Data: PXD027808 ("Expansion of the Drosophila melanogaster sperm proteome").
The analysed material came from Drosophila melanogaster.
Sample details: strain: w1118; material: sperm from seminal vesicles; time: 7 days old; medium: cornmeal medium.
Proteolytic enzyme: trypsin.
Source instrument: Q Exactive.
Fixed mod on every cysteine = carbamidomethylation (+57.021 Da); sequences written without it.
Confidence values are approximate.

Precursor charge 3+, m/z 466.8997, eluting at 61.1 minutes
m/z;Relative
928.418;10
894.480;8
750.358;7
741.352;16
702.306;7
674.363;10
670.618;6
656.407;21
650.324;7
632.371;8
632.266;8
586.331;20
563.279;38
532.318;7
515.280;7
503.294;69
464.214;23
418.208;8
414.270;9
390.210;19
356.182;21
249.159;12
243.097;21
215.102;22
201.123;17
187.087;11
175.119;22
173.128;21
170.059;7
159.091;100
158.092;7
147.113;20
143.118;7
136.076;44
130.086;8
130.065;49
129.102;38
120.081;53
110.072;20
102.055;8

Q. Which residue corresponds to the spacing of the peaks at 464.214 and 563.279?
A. The step is 99.065; valine (V) has residue mass 99.068 and matches it.

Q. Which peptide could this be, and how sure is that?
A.
  KGYDVWM(ox)LNTR (confidence 0.99)

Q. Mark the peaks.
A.
y1 175.119
y3 390.210
y4 503.294
y5 650.324
b4 464.214
b5 563.279
y1-NH3 158.092
y5-CH4SO 586.331
DV internal 215.102
Y immonium 136.076
W immonium 159.091

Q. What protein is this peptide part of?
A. AB hydrolase-1 domain-containing protein (Dmel\CG17097, E2QCS7), residues 792 to 802 (shared; other genes: 1).

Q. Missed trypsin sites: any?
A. The enzyme failed to cut after K1, giving a count of 1.